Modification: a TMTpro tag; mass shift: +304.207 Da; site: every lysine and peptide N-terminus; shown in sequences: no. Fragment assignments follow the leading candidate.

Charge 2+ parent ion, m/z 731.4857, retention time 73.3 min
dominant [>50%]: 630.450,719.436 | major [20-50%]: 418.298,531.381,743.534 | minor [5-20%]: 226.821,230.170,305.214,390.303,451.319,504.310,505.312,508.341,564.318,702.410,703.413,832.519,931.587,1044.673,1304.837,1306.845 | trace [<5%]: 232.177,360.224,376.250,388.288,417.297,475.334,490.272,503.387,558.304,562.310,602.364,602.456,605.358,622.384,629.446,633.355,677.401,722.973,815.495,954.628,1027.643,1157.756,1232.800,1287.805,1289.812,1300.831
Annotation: 305.214 (tag ion); 360.224 (y4^2); 390.303 (a1); 418.298 (b1); 451.319 (y1); 503.387 (a2); 508.341 (y2); 531.381 (b2); 602.456 (a3); 605.358 (y3-17); 622.384 (y3); 630.450 (b3); 702.410 (y4-17); 719.436 (y4); 722.973 (prec-17^2); 743.534 (b4); 815.495 (y5-17); 832.519 (y5); 931.587 (y6); 954.628 (b6); 1027.643 (y7-17); 1044.673 (y7)
Match: IIVIPNGK (confidence 99%)
Molecular formula: C56[13C]14H122N12[15N]4O16 | Mass error: -0.5 ppm | Bonds covered: 7 of 7 | Neutral mass: 1460.957 Da | Stretches of unproven order: none

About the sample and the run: The protease here was trypsin. The instrument was Orbitrap Fusion Lumos.